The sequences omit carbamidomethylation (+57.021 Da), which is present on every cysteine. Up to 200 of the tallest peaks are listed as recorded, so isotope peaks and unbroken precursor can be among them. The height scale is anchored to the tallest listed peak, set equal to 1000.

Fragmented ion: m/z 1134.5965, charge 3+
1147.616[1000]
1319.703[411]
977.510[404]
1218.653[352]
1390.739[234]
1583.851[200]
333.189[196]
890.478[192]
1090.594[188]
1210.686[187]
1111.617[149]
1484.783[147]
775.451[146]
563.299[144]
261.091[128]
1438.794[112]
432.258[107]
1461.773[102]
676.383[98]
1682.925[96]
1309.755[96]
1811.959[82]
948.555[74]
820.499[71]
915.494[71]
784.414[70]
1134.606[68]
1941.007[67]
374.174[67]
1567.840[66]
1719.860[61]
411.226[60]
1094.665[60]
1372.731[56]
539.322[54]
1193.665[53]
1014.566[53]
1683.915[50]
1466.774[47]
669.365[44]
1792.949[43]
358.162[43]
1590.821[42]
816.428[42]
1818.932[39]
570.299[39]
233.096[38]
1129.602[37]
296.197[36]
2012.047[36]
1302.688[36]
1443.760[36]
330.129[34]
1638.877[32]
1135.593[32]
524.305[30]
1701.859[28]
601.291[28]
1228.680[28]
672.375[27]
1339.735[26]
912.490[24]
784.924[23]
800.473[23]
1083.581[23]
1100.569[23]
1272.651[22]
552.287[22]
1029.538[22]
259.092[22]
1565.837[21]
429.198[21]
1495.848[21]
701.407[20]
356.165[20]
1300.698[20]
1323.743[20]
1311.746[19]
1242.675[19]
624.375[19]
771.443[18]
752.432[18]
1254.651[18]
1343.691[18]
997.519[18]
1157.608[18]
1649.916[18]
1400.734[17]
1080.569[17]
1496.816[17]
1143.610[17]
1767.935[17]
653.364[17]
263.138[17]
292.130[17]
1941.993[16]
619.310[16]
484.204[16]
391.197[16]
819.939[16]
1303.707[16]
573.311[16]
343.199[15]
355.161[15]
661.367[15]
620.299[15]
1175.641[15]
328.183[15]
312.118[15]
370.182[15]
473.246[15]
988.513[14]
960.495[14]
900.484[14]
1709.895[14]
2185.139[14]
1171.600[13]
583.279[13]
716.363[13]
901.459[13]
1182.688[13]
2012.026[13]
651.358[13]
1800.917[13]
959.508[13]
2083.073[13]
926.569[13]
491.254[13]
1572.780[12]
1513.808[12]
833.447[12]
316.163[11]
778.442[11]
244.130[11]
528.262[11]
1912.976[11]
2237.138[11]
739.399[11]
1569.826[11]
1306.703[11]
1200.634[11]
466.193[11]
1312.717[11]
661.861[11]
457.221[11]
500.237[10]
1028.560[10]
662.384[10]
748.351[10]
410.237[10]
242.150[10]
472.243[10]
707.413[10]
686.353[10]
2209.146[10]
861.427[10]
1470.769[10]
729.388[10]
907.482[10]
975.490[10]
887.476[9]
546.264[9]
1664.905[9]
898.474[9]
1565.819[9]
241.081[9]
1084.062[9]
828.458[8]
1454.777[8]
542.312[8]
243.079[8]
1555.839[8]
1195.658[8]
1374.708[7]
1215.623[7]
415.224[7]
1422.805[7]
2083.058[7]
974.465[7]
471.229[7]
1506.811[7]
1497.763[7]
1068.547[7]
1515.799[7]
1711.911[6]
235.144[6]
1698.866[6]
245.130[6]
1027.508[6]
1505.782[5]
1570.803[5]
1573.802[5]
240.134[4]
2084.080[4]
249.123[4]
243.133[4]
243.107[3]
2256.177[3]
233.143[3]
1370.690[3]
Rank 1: EMLPVVDKPAIQYVVEEAATAGLSDVLMVTGR (very strong, 99%)
Modified residues: none; Intensity explained: 69%; Bonds covered: 26 of 31; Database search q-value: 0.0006; From protein: UTP--glucose-1-phosphate uridylyltransferase (gtaB, A0ABY3Z6V7); Position in protein: 51-82; Protein's organism: Streptomyces rimosus; Observed mass: 3400.768 Da; Order not shown by the fragments: E1-M2, D7-K8, P9-A10, T30-R32
Ion assignments: 233.096 is a2; 235.144 is internal YV-CO; 241.081 is internal EE-H2O; 242.150 is internal IQ; 243.079 is b2-H2O; 244.130 is internal DK; 245.130 is internal ML; 259.092 is internal EE; 261.091 is b2; 263.138 is internal YV; 292.130 is internal QY; 296.197 is internal PVV; 312.118 is internal EEA-H2O; 316.163 is y3-NH3; 330.129 is internal EEA; 333.189 is y3; 343.199 is internal VDK; 356.165 is b3-H2O; 358.162 is internal VEE; 374.174 is b3; 391.197 is internal QYV; 411.226 is internal PVVD; 429.198 is internal VEEA; 432.258 is y4; 471.229 is b4; 491.254 is internal YVVE; 539.322 is internal PVVDK; 552.287 is b5-H2O; 563.299 is y5; 570.299 is b5; 651.358 is b6-H2O; 661.367 is b12^2; 669.365 is b6; 672.375 is internal PAIQYV; 676.383 is y6; 775.451 is y7; 833.447 is b15-NH3^2; 890.478 is y8; 901.459 is y18-NH3^2; 912.490 is b8; 959.508 is y19^2; 977.510 is y9; 997.519 is b18-H2O^2; 1080.569 is b10; 1084.062 is b20-NH3^2; 1090.594 is y10; 1129.602 is y11-H2O; 1147.616 is y11; 1175.641 is b11-H2O; 1193.665 is b11; 1200.634 is y12-H2O; 1218.653 is y12; 1300.698 is y25-H2O^2; 1319.703 is y13; 1372.731 is y14-H2O; 1390.739 is y14; 1443.760 is y15-H2O; 1461.773 is y15; 1466.774 is b13-H2O; 1484.783 is b13; 1565.837 is b14-H2O; 1573.802 is y16-NH3; 1583.851 is b14; 1590.821 is y16; 1664.905 is b15-H2O; 1682.925 is b15; 1683.915 is b15 13C; 1701.859 is y17-H2O; 1719.860 is y17; 1800.917 is y18-H2O; 1811.959 is b16; 1818.932 is y18; 1941.007 is b17; 2012.047 is b18; 2083.073 is b19; 2084.080 is b19 13C; 2237.138 is b21-H2O

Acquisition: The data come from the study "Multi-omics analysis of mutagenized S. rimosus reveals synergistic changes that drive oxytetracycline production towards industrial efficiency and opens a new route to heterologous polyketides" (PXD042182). Sample source (organism): Streptomyces rimosus subsp. rimosus. The sample: material: cells. The protease used was trypsin. The peptides were measured on Q Exactive HF. Fragment peaks have been charge-reduced to 1+ wherever their charge could be determined.